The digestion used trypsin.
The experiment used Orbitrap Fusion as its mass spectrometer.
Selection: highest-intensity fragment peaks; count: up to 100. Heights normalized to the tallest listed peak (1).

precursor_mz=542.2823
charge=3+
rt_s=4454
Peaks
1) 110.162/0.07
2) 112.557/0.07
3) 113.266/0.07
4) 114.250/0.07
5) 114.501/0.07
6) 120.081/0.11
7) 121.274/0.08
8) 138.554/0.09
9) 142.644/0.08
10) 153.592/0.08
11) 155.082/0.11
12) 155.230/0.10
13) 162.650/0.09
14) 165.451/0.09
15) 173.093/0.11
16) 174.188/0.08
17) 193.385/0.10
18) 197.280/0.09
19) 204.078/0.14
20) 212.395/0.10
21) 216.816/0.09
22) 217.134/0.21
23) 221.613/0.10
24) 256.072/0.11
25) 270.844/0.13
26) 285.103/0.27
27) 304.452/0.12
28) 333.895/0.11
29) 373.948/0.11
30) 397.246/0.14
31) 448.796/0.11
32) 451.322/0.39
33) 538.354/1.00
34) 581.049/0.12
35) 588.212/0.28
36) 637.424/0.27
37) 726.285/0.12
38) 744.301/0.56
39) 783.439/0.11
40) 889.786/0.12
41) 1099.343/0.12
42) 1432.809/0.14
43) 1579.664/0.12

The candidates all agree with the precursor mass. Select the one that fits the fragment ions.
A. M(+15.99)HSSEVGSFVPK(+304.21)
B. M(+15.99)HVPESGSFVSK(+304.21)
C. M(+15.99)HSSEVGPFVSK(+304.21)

The answer is C. The number of matched b and y ions is 4 for A, 4 for B and 6 for C.

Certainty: 99%
Peak assignments: 120.081 [imm F], 155.082 [internal-GP], 285.103 [b2], 451.322 [y1], 538.354 [y2], 588.212 [b5], 637.424 [y3], 726.285 [b7-H2O], 744.301 [b7]